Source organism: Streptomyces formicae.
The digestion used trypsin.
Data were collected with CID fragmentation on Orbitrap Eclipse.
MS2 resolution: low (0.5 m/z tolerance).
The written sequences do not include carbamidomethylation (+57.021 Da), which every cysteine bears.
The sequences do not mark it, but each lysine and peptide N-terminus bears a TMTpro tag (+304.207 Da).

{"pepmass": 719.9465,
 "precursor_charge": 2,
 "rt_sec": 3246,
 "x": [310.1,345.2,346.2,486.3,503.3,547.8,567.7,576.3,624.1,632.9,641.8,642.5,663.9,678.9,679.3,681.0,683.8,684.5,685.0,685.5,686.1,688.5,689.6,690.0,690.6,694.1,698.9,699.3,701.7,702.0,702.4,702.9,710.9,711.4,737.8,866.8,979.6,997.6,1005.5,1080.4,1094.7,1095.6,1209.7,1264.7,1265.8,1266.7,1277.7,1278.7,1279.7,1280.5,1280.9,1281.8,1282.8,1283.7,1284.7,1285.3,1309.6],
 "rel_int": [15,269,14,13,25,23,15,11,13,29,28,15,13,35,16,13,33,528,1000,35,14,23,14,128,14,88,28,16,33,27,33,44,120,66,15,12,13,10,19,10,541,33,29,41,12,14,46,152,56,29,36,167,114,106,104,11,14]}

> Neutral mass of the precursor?
1437.878 Da; that is (m/z − 1.00728) times 2.

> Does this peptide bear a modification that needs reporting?
No modification to report.

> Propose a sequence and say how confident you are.
EKLDGLR, near certain

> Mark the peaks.
  1094.7 b4
  345.2 y3
  710.9 prec-H2O++
  1264.7 b6
  1095.6 b4 isotope
  632.9 b6++
  503.3 y6++
  547.8 b4++
  1265.8 b6 isotope